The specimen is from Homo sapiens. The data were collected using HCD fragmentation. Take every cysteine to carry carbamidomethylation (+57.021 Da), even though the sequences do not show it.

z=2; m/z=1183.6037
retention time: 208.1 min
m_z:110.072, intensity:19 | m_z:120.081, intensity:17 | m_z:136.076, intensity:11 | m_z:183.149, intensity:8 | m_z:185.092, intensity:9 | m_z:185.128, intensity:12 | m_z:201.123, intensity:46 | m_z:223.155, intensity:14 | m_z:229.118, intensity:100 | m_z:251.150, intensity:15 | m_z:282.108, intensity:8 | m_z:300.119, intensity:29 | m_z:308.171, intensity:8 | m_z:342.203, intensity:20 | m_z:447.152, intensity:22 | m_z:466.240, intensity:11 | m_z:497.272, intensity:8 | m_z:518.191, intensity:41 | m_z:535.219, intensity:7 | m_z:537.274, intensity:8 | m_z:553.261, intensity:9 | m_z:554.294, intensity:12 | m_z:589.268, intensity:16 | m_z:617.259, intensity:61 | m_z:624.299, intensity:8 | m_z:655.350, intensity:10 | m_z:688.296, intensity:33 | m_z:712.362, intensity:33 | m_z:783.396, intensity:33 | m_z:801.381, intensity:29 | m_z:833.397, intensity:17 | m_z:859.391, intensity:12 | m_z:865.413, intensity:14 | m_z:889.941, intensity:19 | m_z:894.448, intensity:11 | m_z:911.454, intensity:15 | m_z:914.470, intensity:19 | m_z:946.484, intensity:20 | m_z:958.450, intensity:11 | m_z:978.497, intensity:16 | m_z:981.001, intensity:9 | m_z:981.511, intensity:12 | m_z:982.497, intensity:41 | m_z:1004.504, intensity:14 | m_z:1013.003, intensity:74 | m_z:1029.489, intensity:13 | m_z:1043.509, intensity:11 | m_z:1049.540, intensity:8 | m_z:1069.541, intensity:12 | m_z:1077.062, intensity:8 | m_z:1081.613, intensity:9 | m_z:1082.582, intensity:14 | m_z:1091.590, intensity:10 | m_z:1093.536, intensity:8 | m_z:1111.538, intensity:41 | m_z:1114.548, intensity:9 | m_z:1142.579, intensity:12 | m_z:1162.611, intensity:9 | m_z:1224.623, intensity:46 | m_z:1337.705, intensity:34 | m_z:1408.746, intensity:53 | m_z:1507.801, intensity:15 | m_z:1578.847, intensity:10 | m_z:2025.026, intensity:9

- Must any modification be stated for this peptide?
  Yes. Present: oxidation on M7.

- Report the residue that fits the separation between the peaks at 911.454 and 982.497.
  The gap comes to 71.043. The residue that fits is alanine (A), residue mass 71.037.

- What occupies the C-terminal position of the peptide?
  Aspartate (D).

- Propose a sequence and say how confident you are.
    DLLPSDM[+15.9949]AVALLEAQAGTGHIID (99%)

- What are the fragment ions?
  110.072 → imm. H
185.092 → internal PS
185.128 → internal AL
201.123 → a2
223.155 → internal HI-CO
229.118 → b2
251.150 → internal HI
282.108 → internal PSD-H2O
300.119 → internal PSD
308.171 → internal GHI
342.203 → b3
447.152 → internal PSDM[+15.9949]
497.272 → y4
518.191 → internal PSDM[+15.9949]A
554.294 → y5
617.259 → internal PSDM[+15.9949]AV
655.350 → y6
712.362 → y7
783.396 → y8
859.391 → b8
911.454 → y9
958.450 → b9
981.001 → y20-CH4SO++
981.511 → y20-CH4SO++ iso1
982.497 → y10
1013.003 → y20++
1029.489 → b10
1069.541 → y21++
1093.536 → y11-H2O
1111.538 → y11
1142.579 → b11
1224.623 → y12
1337.705 → y13
1408.746 → y14
1507.801 → y15
1578.847 → y16

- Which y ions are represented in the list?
  y4, y5, y6, y7, y8, y9, y10, y11, y12, y13, y14, y15, y16, y20 and y21.

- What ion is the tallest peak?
  m/z 229.118 is assigned as b2, that is, the first 2 residues (DL), charge 1+.

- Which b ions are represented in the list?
  b2, b3, b8, b9, b10 and b11.